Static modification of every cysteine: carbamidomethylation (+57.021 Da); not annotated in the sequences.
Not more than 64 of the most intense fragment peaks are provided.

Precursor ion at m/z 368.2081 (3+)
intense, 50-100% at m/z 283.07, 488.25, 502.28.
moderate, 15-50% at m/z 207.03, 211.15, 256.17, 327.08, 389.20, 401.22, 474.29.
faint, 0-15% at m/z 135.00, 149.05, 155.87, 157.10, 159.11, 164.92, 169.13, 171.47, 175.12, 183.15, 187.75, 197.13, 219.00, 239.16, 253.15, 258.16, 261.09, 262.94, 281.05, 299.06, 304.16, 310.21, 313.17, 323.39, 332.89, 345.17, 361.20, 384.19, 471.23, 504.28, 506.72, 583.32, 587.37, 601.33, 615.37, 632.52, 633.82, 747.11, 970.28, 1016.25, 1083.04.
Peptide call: RTMIISPER
Match confidence: firm
PTMs: none | Molecular formula: C46H83N15O14S | Explained intensity: 42% | Bonds covered: 7 of 8 | Order not fixed by the main ion series: R1-T2
Ion assignments:
175.12  y1
258.16  b2
304.16  y2
361.20  a3
384.19  y3-NH3
389.20  b3
401.22  y3
471.23  y4-NH3
474.29  a4
488.25  y4
502.28  b4
583.32  y5-H2O
587.37  a5
601.33  y5
615.37  b5

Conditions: Taxon: Homo sapiens. The protease here was trypsin. Fragmentation was done with HCD.